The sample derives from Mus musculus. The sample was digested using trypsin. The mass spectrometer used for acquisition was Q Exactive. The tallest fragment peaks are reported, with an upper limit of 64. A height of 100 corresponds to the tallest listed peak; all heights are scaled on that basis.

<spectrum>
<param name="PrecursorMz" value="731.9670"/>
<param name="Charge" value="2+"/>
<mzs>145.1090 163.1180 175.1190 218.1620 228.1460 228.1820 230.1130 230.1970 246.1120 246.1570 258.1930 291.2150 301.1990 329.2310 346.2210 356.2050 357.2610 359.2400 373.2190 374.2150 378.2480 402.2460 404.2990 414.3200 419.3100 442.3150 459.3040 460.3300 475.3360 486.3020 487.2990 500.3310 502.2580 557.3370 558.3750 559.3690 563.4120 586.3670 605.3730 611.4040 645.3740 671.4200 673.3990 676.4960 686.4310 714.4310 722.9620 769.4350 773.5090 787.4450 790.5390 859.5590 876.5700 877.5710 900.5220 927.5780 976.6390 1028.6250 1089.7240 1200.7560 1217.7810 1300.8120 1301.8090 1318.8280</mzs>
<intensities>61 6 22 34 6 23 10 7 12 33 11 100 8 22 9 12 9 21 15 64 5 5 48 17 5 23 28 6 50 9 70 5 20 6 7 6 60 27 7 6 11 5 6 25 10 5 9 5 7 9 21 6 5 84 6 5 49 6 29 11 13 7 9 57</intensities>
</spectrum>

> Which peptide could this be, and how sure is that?
(itraq4)-TQLVSNLK(itraq4)K(itraq4) (99%)

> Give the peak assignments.
* 291.2150 = y1 +K(itraq4)
* 563.4120 = y2 +K(itraq4)
* 676.4960 = y3 +L
* 790.5390 = y4 +N
* 877.5710 = y5 +S
* 976.6390 = y6 +V
* 1089.7240 = y7 +L
* 1217.7810 = y8 +Q
* 246.1570 = b1 +(itraq4)-T
* 374.2150 = b2 +Q
* 487.2990 = b3 +L
* 586.3670 = b4 +V
* 673.3990 = b5 +S
* 787.4450 = b6 +N
* 900.5220 = b7 +L
* 773.5090 = y4-NH3
* 859.5590 = y5-H2O
* 1200.7560 = y8-NH3
* 356.2050 = b2-H2O
* 769.4350 = b6-H2O
* 218.1620 = a1
* 346.2210 = a2
* 459.3040 = a3
* 558.3750 = a4
* 722.9620 = parent-H2O^2+
* 500.3310 = int. NLK(itraq4)
* 145.1090 = tag ion

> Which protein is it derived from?
Aspartate aminotransferase, mitochondrial (Got2, P05202), residues 356 to 364.

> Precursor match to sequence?
Theoretical m/z 731.9695; mass error -3.4 ppm.

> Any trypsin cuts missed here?
Count: 1. Location: after K8.

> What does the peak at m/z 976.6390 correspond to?
mz=976.6390; ion=y6; description=the last 6 residues (VSNLKK), charge 1+